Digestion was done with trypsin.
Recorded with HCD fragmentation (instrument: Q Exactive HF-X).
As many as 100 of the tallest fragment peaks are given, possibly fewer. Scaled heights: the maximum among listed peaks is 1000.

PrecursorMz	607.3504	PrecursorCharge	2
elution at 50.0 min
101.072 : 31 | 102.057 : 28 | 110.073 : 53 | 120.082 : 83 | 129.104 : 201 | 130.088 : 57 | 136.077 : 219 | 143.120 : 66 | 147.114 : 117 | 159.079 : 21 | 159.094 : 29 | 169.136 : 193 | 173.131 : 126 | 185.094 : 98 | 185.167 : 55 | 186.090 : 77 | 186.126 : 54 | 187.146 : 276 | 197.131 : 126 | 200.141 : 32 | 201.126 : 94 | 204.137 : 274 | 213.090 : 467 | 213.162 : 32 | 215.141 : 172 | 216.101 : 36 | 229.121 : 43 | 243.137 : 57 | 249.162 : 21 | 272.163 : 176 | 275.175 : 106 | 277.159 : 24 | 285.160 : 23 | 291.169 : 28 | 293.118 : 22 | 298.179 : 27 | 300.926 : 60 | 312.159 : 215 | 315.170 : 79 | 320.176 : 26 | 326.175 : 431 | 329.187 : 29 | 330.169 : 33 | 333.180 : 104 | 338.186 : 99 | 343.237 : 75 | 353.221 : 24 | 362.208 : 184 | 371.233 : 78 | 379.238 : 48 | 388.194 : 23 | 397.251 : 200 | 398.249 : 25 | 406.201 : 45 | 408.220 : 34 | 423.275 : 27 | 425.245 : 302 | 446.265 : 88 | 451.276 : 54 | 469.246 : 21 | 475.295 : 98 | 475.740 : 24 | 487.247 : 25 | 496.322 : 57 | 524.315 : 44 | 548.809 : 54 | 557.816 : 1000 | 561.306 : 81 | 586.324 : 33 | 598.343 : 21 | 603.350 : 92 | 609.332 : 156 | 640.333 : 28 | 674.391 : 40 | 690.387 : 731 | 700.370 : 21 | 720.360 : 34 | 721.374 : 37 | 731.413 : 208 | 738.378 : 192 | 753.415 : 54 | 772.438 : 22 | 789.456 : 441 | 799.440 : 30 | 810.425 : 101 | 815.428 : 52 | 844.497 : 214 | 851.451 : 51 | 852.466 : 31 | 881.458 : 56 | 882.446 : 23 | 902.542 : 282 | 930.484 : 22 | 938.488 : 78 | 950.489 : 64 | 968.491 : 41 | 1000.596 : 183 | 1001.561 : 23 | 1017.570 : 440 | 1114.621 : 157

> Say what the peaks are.
ion	m/z
y1 +K	147.114
y2 +G	204.137
y3 +A	275.175
y4 +S	362.208
y5 +L	475.295
y6 +Q	603.350
y7 +S	690.387
y8 +V	789.456
y9 +L	902.542
y10 +D	1017.570
y11 +P	1114.621
y11(2+)	557.816
b2 +VP	197.131
b3 +D	312.159
b4 +L	425.245
b5 +V	524.315
y1-18	129.104
y1-17	130.088
y2-18	186.126
y6-17	586.324
y11-18(2+)	548.809
a2	169.136
a4	397.251
a5	496.322
prec-18(2+)	598.343
internal SA	159.079
internal PD-28	185.094
internal LV-28	185.167
internal PD	213.090
internal LV	213.162
internal SQ	216.101
internal DL	229.121
internal LSA	272.163
internal VSQ	315.170
internal PDL	326.175
internal SQL	329.187
internal PDLVSQ	640.333
immonium Q	101.072

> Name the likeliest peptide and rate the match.
VPDLVSQLSAGK (prob. 0.99)
Apparently also in the isolation window: LSHISTGGGASLEYLEGK/3 at m/z 606.99, with b2 201.126, y3 333.180, b3 338.186, y4 446.265, y5 609.332, y6 738.378, b9 810.425, b10 881.458, y8 938.488, b11 968.491